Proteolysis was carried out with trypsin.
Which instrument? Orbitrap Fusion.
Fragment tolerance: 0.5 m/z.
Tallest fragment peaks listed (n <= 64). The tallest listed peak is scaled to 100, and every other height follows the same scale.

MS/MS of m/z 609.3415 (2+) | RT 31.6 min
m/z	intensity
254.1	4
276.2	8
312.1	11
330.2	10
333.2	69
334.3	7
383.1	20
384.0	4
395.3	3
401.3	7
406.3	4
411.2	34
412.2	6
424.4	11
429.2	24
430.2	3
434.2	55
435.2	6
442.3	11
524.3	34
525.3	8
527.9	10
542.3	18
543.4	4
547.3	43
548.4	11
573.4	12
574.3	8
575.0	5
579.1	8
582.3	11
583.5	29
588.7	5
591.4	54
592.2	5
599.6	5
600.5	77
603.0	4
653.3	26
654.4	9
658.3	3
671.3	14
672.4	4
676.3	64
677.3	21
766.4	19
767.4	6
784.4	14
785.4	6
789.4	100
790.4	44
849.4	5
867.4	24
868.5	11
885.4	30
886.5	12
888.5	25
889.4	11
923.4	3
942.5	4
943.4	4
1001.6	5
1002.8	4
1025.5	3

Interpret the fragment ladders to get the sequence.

The precursor ion (m/z 609.3415, charge 2+) has a neutral mass of 1216.668 Da.

Series: y; read from: C-terminus; start: water plus a proton (19.018):
y2 276.2: +257.2 = maybe A + W, or C(+57.02) + P, or E + K/Q, or R + T; order not shown
y3 333.2: +57.0 = G
y4 434.2: +101.0 = T
y5 547.3: +113.1 = L/I
y6 676.3: +129.0 = E
y7 789.4: +113.1 = L/I
y8 888.5: +99.1 = V
y9 1001.6: +113.1 = L/I
Difference between MH+ and the last y ion: 216.1 = maybe D + T, or E + S; order not shown

Start at 1.007 (a proton) and follow the b series from the N-terminus:
b? 330.2: +329.2 = residues not identified by this step
b? 429.2: +99.0 = V
b? 542.3: +113.1 = L/I
b? 671.3: +129.0 = E
b? 784.4: +113.1 = L/I
b? 885.4: +101.0 = T
b? 942.5: +57.1 = G
Difference between MH+ less water and the last b ion: 257.2 = maybe A + W, or C(+57.02) + P, or E + K/Q, or R + T; order not shown

So far the sequence reads (216.1 Da)LVLELTG(257.2 Da), with masses in place of the unread parts. Mass does not tell L from I, so L stands for either.

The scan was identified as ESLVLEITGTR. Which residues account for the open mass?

ES accounts for the 216.1 gap (calc. 216.075).
TR accounts for the 257.2 gap (calc. 257.149).
Whole peptide: calculated 1216.666 Da, measured 1216.668.

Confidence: near certain, 99%
Ion assignments:
  276.2 y2
  333.2 y3
  434.2 y4
  547.3 y5
  676.3 y6
  789.4 y7
  395.3 y7²⁺
  888.5 y8
  1001.6 y9
  330.2 b3
  429.2 b4
  542.3 b5
  671.3 b6
  784.4 b7
  885.4 b8
  942.5 b9
  658.3 y6-H2O
  312.1 b3-H2O
  411.2 b4-H2O
  524.3 b5-H2O
  653.3 b6-H2O
  766.4 b7-H2O
  867.4 b8-H2O
  1025.5 b10-H2O
  401.3 a4
  600.5 prec-H2O²⁺
  412.2 b4-H2O M+1
  430.2 b4 M+1
  435.2 y4 M+1
  525.3 b5-H2O M+1
  543.4 b5 M+1
  548.4 y5 M+1
  654.4 b6-H2O M+1
  672.4 b6 M+1
  677.3 y6 M+1
  785.4 b7 M+1
  790.4 y7 M+1
  868.5 b8-H2O M+1
  886.5 b8 M+1
  889.4 y8 M+1